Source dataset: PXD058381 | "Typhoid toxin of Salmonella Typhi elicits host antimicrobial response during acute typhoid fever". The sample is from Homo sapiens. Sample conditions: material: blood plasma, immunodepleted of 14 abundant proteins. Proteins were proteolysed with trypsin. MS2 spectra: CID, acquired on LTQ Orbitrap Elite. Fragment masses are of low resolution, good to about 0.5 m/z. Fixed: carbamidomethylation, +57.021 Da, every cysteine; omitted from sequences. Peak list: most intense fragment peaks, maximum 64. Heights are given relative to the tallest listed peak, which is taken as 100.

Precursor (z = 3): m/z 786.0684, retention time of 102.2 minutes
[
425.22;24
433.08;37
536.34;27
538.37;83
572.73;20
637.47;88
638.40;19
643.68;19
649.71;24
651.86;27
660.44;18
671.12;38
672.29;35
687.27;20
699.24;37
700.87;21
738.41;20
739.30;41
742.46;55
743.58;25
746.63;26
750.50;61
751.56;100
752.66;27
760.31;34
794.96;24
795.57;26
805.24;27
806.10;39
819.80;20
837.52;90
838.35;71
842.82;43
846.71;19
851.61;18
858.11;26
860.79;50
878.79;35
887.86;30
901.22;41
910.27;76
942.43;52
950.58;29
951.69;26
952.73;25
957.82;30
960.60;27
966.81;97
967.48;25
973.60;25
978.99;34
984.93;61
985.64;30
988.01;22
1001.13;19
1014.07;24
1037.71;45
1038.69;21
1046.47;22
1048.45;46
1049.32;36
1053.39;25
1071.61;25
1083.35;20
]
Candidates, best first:
1) [Formyl]-EFSHLGKEDFTSLSLVLYSR: about even
2) EFSHLGK[Formyl]EDFTSLSLVLYSR: less likely
3) EFS[Formyl]HLGKEDFTSLSLVLYSR: less likely
The site of the modification is ambiguous.
Taxon: Homo sapiens | Observed mass: 2355.183 Da
Identified fragments, taking the likeliest candidate: {"966.81": "b17++", "837.52": "y7", "637.47": "y5", "538.37": "y4", "910.27": "b16++", "750.50": "y6", "860.79": "b15++", "1048.45": "b18++", "1037.71": "y9", "699.24": "b18+++ or b6", "760.31": "b13++", "950.58": "y8", "536.34": "b9++ or b14+++", "858.11": "y15++", "1071.61": "b9", "425.22": "y3", "794.96": "b14-H2O++", "1038.69": "y9 13C", "700.87": "y12++", "643.68": "y11++", "638.40": "y5 13C", "851.61": "b15-H2O++", "660.44": "b11++"}